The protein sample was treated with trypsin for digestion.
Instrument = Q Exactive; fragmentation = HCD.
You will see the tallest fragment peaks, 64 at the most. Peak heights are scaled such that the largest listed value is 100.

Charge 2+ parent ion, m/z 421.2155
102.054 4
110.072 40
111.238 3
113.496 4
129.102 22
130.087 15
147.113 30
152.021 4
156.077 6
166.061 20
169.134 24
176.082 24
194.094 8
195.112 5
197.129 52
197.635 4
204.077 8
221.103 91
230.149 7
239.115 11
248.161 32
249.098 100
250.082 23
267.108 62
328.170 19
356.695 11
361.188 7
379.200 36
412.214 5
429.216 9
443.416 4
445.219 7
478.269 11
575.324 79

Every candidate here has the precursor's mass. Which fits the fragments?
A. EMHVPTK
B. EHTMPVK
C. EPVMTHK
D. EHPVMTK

D, which is EHPVMTK. A count of matched b and y ions gives 3 for A, 4 for B, 2 for C and 7 for D.

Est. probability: 0.99
Assignments:
- a1, 102.05
- H immonium, 110.07
- y1-H2O, 129.10
- y1-NH3, 130.09
- y1, 147.11
- PV-CO internal, 169.13
- PV internal, 197.13
- y2-H2O, 230.15
- a2, 239.12
- y2, 248.16
- b2-H2O, 249.10
- b2, 267.11
- PVM internal, 328.17
- y6^2, 356.70
- y3-H2O, 361.19
- y3, 379.20
- p-H2O^2, 412.21
- PVMT internal, 429.22
- b4-H2O, 445.22
- y4, 478.27
- y5, 575.32